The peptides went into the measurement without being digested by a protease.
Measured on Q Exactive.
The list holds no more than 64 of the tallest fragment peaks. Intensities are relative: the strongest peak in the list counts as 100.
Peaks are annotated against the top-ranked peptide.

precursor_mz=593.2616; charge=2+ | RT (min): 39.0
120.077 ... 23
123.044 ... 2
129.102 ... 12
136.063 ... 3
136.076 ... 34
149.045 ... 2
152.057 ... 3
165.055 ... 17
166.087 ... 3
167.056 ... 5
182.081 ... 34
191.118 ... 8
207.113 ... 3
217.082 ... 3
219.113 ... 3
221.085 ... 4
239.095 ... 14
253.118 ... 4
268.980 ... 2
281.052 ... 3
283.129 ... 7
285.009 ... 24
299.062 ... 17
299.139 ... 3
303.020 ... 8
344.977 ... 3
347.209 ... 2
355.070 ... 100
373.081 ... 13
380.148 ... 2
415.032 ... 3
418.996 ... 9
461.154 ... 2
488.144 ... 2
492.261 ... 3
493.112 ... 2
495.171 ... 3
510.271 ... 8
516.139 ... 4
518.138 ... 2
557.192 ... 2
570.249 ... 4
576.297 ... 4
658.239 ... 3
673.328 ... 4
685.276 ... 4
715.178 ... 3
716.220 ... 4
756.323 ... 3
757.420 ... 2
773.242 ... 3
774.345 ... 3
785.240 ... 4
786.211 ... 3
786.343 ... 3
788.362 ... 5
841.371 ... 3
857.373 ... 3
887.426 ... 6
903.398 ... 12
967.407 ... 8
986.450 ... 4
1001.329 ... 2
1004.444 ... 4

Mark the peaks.
182.081 y1 +Y; 283.129 y2 +T; 967.407 y7; 219.113 b2 +FA; 347.209 b3 +K; 510.271 b4 +Y; 673.328 b5 +Y; 788.362 b6 +D; 903.398 b7 +D; 1004.444 b8 +T; 380.148 y3-H2O; 495.171 y4-H2O; 658.239 y5-H2O; 492.261 b4-H2O; 191.118 a2; 557.192 int(YYDD); 136.076 imm. Y

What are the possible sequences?
FAKYYDDTY [0.99]

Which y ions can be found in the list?
y1, y2 and y7.